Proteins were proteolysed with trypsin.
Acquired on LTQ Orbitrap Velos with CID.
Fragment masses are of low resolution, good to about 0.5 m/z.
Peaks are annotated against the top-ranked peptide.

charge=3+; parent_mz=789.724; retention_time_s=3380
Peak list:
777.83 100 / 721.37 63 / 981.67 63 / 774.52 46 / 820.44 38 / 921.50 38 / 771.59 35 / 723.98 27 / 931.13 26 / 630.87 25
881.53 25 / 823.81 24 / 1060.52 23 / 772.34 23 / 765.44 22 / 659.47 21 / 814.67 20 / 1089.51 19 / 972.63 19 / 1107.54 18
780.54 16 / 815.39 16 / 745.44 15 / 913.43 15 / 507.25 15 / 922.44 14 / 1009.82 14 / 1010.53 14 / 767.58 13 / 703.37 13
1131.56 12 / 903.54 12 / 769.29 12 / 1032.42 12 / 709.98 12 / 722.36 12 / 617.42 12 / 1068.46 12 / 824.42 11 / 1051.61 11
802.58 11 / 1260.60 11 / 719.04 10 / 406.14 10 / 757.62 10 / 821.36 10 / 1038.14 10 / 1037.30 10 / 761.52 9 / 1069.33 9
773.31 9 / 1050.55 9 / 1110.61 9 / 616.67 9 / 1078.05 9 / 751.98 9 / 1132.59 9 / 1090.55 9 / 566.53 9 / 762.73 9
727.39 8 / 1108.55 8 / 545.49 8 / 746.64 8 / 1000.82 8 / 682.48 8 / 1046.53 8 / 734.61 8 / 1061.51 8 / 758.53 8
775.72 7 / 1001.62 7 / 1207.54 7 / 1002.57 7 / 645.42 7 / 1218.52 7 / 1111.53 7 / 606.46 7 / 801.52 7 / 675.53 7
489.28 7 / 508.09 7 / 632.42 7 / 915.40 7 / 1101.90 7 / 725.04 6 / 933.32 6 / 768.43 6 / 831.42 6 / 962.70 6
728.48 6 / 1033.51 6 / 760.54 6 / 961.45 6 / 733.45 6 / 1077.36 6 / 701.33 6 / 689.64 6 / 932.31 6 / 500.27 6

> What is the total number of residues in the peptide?
The peptide is 23 residues long.

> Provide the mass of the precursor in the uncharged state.
Neutral mass: 2366.150 Da; formula: (m/z − 1.00728) × 3.

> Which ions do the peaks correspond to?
{"y4": 406.14, "y5": 507.25, "y6": 606.46, "y7": 721.37, "y8": 820.44, "y9": 921.50, "y10": 1050.55, "y11": 1107.54, "y15²⁺": 777.83, "b5": 500.27, "b9": 913.43, "b11": 1131.56, "b11²⁺": 566.53, "b12": 1260.60, "b12²⁺": 630.87, "b13²⁺": 659.47, "b14²⁺": 723.98, "b15²⁺": 774.52, "b16²⁺": 823.81, "b17²⁺": 881.53, "b18²⁺": 931.13, "b19²⁺": 981.67, "y5-H2O": 489.28, "y7-H2O": 703.37, "b19-H2O²⁺": 972.63, "b21-H2O²⁺": 1051.61, "b10 or b21²⁺": 1060.52, "y5 13C": 508.09, "y7 13C": 722.36, "y8 13C": 821.36, "y9 13C": 922.44, "y11 13C": 1108.55, "b11 13C": 1132.59}

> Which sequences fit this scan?
VGDEVKADVFAEGETVDVTGTTK
Confidence in the match: 99%
Not ruled out: none close

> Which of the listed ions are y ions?
y4, y5, y6, y7, y8, y9, y10, y11 and y15.